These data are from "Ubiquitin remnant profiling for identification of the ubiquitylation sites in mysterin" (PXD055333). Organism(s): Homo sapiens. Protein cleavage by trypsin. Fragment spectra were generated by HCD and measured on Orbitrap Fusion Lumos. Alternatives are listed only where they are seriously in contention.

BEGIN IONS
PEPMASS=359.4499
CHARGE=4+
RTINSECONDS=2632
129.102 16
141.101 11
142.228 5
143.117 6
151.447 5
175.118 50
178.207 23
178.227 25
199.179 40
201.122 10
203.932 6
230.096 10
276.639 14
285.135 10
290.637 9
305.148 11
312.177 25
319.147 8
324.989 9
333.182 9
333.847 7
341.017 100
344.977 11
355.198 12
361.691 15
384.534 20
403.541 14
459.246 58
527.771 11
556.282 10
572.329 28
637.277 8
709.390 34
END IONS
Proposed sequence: ILPC(cam)K(gg)HIFHR
Assignment confidence: 99%
Modifications: carbamidomethylation on C4 and a diglycine remnant of ubiquitin on K5; Chemical formula: C65H103N21O14S; Mass error: -0.6 ppm; Explained intensity: 44%; Protein's organism: Homo sapiens; Residues whose order the peaks leave open: C4-K5
Peak annotations: {"y1": 175.118, "a2": 199.179, "internal FH": 285.135, "y2": 312.177, "y5²⁺": 355.198, "y8³⁺": 403.541, "y3": 459.246, "y7²⁺": 556.282, "y4": 572.329, "y5": 709.390}